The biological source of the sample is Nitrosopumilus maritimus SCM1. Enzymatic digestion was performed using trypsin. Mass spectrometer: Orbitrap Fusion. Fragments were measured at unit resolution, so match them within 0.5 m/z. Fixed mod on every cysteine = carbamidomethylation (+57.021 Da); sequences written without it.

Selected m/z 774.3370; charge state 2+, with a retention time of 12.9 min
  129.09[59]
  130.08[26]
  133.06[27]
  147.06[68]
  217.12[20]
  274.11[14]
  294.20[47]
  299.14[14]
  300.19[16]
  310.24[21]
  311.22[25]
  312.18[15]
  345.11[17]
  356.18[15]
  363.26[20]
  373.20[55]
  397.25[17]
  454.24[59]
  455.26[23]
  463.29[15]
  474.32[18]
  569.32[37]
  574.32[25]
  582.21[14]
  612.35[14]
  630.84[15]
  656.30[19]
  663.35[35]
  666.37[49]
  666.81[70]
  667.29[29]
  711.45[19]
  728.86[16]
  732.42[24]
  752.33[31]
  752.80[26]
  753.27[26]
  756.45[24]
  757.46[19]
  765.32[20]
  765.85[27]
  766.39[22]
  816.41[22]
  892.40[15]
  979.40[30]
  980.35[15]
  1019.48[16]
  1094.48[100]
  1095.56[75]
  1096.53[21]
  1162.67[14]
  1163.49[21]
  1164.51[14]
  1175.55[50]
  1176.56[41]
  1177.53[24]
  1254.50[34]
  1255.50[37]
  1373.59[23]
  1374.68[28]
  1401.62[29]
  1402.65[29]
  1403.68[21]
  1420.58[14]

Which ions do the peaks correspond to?
147.06 = y1, 294.20 = y2, 454.24 = y3, 656.30 = y5, 816.41 = y6, 979.40 = y7, 1175.55 = y9, 666.37 = y10 2+, 217.12 = b2, 373.20 = b3, 732.42 = b6, 892.40 = b7, 1094.48 = b9, 1254.50 = b10, 1401.62 = b11, 129.09 = y1-H2O, 356.18 = b3-NH3, 345.11 = a3, 1373.59 = a11, 569.32 = b5 or y4, 765.32 = prec-H2O 2+, 455.26 = y3 isotope, 980.35 = y7 isotope, 1095.56 = b9 isotope, 1176.56 = y9 isotope, 1402.65 = b11 isotope

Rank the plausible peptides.
TDRPVYCSDCFK (99%)

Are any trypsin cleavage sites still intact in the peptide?
There are none.